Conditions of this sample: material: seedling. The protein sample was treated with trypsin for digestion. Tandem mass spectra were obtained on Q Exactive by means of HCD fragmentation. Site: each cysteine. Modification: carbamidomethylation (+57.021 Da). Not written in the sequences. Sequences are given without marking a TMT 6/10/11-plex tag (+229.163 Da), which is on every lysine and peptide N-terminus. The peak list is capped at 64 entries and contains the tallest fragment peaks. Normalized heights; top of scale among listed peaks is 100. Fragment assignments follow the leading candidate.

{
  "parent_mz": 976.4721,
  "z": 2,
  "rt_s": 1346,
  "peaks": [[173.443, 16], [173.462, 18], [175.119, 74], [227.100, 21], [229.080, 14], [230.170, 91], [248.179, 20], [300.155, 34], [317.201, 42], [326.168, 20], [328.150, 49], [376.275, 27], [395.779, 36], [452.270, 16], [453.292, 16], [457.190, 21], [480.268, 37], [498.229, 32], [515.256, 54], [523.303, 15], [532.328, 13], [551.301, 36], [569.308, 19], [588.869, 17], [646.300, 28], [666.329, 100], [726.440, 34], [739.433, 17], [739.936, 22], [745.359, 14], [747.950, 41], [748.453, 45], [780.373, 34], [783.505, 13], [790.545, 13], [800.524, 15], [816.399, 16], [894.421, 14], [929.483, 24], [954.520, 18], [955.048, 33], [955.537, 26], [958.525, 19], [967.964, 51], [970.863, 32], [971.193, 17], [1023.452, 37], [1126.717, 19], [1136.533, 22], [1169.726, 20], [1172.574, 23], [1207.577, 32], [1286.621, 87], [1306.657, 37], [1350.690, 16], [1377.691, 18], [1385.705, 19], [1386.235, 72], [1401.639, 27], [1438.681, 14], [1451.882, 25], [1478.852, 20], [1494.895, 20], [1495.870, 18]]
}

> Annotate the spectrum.
  175.119 y1 +R
  515.256 y4 +PQD
  646.300 y5 +M
  745.359 y6 +V
  816.399 y7 +A
  929.483 y8 +L
  1172.574 y10 +NE
  1286.621 y11 +N
  1401.639 y12 +N[+0.9840]
  317.201 b1 +S
  480.268 b2 +Y
  551.301 b3 +A
  666.329 b4 +N[+0.9840]
  780.373 b5 +N
  894.421 b6 +N
  1023.452 b7 +E
  1136.533 b8 +L
  1207.577 b9 +A
  1306.657 b10 +V
  498.229 y4-NH3
  452.270 a2
  523.303 a3
  967.964 p-NH3^2+
  230.170 whole tag

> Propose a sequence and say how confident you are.
- SYAN[+0.9840]NNELAVMPQDR [99%]